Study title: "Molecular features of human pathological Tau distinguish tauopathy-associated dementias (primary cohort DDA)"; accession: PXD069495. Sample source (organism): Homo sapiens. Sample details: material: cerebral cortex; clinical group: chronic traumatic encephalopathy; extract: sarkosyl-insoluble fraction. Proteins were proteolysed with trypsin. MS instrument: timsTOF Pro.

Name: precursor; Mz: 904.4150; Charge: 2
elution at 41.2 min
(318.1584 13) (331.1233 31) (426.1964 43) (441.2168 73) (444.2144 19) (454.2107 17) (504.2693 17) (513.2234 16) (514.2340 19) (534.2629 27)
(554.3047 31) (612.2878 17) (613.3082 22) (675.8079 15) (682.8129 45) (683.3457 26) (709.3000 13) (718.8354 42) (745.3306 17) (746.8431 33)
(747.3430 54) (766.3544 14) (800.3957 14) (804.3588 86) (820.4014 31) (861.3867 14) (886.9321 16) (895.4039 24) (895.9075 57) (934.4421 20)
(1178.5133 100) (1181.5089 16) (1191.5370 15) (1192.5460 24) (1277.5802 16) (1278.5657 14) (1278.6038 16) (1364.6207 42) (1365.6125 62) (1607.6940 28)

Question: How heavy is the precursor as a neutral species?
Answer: Evaluating 2 × (m/z − 1.00728) gives 1806.815 Da.

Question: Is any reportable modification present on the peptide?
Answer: Yes. Modification entry: deamidation on N8.

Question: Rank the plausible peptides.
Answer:
1. SLDGASVN(deam)ENHEIYMK (98%)

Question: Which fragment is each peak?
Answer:
441.2168 y3+
554.3047 y4+
683.3457 y5+
820.4014 y6+
934.4421 y7+
1178.5133 y9+
1277.5802 y10+
1364.6207 y11+
682.8129 y11++
746.8431 y13++
1607.6940 y14+
804.3588 y14++
444.2144 b5+
745.3306 b8+
426.1964 b5-H2O+
513.2234 b6-H2O+
612.2878 b7-H2O+
895.4039 p-H2O++
895.9075 p-NH3++
331.1233 internal-DGAS
747.3430 y13++ M+1
1365.6125 y11+ M+1

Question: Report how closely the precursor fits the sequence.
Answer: Calculated m/z: 904.4120; error: +3.3 ppm.

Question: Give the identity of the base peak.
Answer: m/z 1178.5133 is due to y9+, that is, the last 9 residues (NENHEIYMK), charge 1+.

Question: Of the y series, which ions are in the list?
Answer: y3, y4, y5, y6, y7, y9, y10, y11, y13 and y14.

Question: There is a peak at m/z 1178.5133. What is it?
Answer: Peak at m/z 1178.5133, assigned y9+: the last 9 residues (NENHEIYMK), charge 1+.